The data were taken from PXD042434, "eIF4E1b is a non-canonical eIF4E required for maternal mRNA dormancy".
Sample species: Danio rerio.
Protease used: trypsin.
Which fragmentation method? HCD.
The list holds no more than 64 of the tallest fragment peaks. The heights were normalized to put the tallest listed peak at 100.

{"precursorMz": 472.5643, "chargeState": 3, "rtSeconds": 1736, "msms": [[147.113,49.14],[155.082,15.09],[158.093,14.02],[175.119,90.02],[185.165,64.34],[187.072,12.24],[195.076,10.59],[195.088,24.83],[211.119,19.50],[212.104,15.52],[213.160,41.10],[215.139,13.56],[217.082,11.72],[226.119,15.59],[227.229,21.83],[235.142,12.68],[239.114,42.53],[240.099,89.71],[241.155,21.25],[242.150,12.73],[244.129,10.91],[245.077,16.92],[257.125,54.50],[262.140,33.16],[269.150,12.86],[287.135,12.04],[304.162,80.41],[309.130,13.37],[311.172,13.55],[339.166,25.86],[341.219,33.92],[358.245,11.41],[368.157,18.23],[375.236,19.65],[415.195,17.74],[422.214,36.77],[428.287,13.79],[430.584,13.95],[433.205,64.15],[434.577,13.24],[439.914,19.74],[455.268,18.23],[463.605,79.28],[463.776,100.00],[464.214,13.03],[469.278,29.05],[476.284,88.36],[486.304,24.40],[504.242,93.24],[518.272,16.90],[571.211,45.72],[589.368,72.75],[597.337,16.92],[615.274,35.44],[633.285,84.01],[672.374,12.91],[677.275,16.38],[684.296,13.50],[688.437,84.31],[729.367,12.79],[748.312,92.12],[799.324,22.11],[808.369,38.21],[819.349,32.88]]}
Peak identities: y1 +R = 175.12; y2 +E = 304.16; y3 +E = 433.21; y4 +A = 504.24; y5 +E = 633.29; y6 +D = 748.31; y7 +A = 819.35; b2 +VL = 213.16; b3 +Q = 341.22; b4 +Q = 469.28; b5 +Q = 597.34; y1-NH3 = 158.09; y2-NH3 = 287.14; y3-H2O = 415.20; y5-H2O = 615.27; a2 = 185.17
Candidate sequences:
  VLQQQADEAEER - 0.99
Chemical formula: C57H94N18O24 | Bonds covered: 10 of 11 | Protein match: Tropomyosin alpha-3 chain isoform X5 (tpm3, A0AC58HXM2) | Protein positions: 16-27 | Neutral mass: 1414.671 Da